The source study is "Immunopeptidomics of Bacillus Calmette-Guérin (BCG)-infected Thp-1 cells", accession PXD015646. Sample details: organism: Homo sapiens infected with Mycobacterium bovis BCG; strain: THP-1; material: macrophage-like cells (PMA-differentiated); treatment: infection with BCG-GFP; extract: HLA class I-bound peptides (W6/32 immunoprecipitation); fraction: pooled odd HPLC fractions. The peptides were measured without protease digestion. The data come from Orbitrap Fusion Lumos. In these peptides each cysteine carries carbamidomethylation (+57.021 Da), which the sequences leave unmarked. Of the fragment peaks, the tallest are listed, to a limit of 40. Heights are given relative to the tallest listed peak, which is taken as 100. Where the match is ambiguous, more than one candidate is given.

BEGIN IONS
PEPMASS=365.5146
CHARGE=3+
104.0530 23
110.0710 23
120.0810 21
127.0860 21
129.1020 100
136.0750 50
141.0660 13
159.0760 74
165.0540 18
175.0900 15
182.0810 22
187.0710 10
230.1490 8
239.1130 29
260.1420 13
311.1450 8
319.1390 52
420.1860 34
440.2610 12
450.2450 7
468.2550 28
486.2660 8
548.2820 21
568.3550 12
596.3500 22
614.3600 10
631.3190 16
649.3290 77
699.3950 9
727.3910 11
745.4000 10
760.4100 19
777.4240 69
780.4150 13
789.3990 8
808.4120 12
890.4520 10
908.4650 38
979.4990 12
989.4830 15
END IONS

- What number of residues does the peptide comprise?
  The peptide is 9 residues long.

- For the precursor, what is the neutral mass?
  By the relation M = (m/z − 1.00728) × 3, M is 1093.522 Da.

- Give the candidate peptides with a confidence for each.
  DAMKTKTHY
Reliability: firm

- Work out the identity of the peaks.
  - M immonium, 104.0530
- H immonium, 110.0710
- Y immonium, 136.0750
- a2, 159.0760
- y1, 182.0810
- b2, 187.0710
- internal KT, 230.1490
- internal TH, 239.1130
- internal MK, 260.1420
- y2, 319.1390
- y3, 420.1860
- internal TKTH, 468.2550
- y4, 548.2820
- y5-H2O, 631.3190
- y5, 649.3290
- y6, 777.4240
- y7-H2O, 890.4520
- y7, 908.4650
- y8, 979.4990

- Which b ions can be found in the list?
  b2.

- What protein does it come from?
  MHC class I polypeptide-related sequence A (MICA, Q29983, Homo sapiens), residues 172 to 180; it is shared, with other genes numbering 1.

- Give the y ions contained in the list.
  y1, y2, y3, y4, y5, y6, y7 and y8.